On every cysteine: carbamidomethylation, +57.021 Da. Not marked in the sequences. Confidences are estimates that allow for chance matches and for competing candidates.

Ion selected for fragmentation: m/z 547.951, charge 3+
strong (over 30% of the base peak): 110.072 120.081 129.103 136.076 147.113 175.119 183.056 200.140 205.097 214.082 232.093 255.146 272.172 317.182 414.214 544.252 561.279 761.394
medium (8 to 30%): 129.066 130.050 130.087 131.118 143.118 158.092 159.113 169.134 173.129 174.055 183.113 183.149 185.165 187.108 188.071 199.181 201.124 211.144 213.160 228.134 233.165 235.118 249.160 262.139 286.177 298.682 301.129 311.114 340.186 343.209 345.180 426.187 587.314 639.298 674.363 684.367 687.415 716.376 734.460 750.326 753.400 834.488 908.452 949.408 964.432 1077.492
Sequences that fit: {"LYHPLEQSIW[Dioxidation]APR": 0.90}
Residues the ladder does not order: L1-H3, P4-E6
Fragment matches: y1 at 175.119, y2 at 272.172, y3 at 343.209, y4 at 561.279, y5 at 674.363, y6 at 761.394, b3 at 414.214, b6 at 753.400, y1-NH3 at 158.092, y2-NH3 at 255.146, y4-NH3 at 544.252, a2 at 249.160, internal PLE at 340.186, imm(H) at 110.072, imm(Y) at 136.076

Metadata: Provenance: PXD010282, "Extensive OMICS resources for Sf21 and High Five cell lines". The study's record names Spodoptera frugiperda and Trichoplusia ni. Digested with trypsin. Multiply charged fragments may be listed at their singly charged m/z, since the data were charge-deconvoluted.